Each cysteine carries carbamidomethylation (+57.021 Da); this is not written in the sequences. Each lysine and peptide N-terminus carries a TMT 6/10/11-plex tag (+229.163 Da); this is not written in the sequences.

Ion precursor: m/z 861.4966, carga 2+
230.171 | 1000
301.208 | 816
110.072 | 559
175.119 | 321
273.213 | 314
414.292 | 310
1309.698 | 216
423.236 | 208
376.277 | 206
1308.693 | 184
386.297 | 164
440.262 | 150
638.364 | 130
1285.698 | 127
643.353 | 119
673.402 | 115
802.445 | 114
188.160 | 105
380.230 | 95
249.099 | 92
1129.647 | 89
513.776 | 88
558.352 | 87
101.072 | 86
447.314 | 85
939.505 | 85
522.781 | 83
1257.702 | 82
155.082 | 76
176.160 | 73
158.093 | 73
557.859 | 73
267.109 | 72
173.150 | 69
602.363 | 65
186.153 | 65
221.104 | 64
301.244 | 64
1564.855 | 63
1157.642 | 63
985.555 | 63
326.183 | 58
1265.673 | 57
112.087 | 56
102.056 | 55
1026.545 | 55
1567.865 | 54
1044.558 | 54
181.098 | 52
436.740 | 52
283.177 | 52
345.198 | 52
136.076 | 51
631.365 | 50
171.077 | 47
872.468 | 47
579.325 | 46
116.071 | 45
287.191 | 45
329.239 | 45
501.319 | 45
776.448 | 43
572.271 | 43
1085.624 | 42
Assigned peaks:
101.072 → imm. Q
112.087 → imm. R-17
158.093 → y1-17
175.119 → y1
230.171 → whole tag
273.213 → a1
301.208 → b1
326.183 → y3-17
386.297 → a2
414.292 → b2
423.236 → y4-17
440.262 → y4
572.271 → int PSASTQ
638.364 → y6
985.555 → b8
1308.693 → y13
1309.698 → y13+i
Leading candidate: ALPSASTQVPTPPAR
Confidence: fairly confident
PTMs: only the fixed ones
Formula: C73[13C]4H129N20[15N]O23
Monoisotopic mass: 1720.9675 Da
Error: +6.5 ppm
Intensity explained: 52%
Bond coverage: 6 of 14
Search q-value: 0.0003
From protein: Alpha-protein kinase 3 (Alpk3, Q924C5)
Species: Mus musculus
Neutral mass: 1720.979 Da
Stretches of unproven order: P3-Q8, P10-T11, P12-A14

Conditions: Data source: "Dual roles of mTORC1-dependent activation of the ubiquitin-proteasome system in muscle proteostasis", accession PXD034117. The sample was sourced from Mus musculus. Proteomics of mouse muscle with chronic mTORC1 stimulation through muscle-specific Tsc1 deletion, with or without PKB/Akt stimulation, compared with controls. The study tests how mTORC1 drives ubiquitin-proteasome system stimulation and muscle atrophy. The peptides come from proteins digested with trypsin. Instrument = Q Exactive HF.